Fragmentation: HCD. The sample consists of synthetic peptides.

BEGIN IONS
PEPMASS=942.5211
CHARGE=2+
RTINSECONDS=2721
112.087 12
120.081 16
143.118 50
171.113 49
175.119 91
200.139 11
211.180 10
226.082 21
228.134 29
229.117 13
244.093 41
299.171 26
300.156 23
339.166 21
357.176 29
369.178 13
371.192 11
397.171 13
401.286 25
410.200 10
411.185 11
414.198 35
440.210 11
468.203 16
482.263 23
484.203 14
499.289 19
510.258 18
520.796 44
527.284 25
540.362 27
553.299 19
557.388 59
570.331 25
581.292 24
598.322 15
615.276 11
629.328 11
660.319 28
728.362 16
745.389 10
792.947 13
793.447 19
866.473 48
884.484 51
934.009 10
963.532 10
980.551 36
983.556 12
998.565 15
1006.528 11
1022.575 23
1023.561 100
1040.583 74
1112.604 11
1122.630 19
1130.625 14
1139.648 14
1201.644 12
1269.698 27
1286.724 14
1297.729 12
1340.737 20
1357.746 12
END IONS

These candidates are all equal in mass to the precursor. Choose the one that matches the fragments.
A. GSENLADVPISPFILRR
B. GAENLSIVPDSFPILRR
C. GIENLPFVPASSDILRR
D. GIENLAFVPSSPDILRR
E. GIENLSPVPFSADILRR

(D)
Ion matches (b and y): 2 for A, 2 for B, 8 for C, 15 for D and 8 for E.

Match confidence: confident, 99%
Peak assignments: 175.119 (y1); 557.388 (y4); 1040.583 (y9); 520.796 (y9^2); 1139.648 (y10); 570.331 (y10^2); 1286.724 (y11); 1357.746 (y12); 792.947 (y14^2); 171.113 (b2); 300.156 (b3); 414.198 (b4); 527.284 (b5); 598.322 (b6); 745.389 (b7); 540.362 (y4-17); 1022.575 (y9-18); 1023.561 (y9-17); 1122.630 (y10-17); 1269.698 (y11-17); 1340.737 (y12-17); 397.171 (b4-17); 510.258 (b5-17); 581.292 (b6-17); 728.362 (b7-17); 143.118 (a2); 499.289 (a5); 934.009 (prec-17^2); 200.139 (int. NL-28); 226.082 (int. EN-18); 228.134 (int. NL); 229.117 (int. DI); 244.093 (int. EN); 299.171 (int. NLA); 339.166 (int. IEN-18); 357.176 (int. IEN); 369.178 (int. PSSP); 371.192 (int. VPSS); 484.203 (int. PSSPD); 112.087 (immonium R-17); 120.081 (immonium F); 793.447 (y14^2 M+1)